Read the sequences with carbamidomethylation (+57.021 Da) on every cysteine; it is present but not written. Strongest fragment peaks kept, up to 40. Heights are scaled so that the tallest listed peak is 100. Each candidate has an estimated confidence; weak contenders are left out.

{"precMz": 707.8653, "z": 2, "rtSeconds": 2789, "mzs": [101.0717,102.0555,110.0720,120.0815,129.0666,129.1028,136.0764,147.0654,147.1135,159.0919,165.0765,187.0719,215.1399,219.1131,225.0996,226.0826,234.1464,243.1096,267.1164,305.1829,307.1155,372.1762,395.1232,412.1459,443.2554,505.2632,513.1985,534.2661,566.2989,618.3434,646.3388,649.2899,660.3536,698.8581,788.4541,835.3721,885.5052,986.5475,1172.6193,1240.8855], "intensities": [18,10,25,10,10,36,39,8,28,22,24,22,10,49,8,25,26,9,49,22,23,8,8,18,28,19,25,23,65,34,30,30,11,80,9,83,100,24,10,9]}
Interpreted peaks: 101.07 a1; 102.06 E immonium; 129.10 y1-H2O; 147.11 y1; 187.07 int. GE; 225.10 b2-H2O; 226.08 b2-NH3; 234.15 y2; 243.11 b2; 305.18 y3; 412.15 b4-NH3; 443.26 y9(2+); 505.26 y5; 513.20 b5-NH3; 618.34 y6; 698.86 precursor-H2O(2+); 788.45 y8; 885.51 y9; 986.55 y10; 1172.62 y12
Likeliest peptide: QNGETPGIIAEASK
Probability correct: 99%
Calculated mass: 1413.7100 Da | Explained intensity: 51% | Protein: Zinc finger protein 40 (HIVEP1, P15822)

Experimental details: Sample from Homo sapiens. Sample details: treatment: SP1 motif DNA; method: label-free; reduction/alkylation: TCEP and MMTS. Enzyme: trypsin. The spectra were recorded with HCD fragmentation.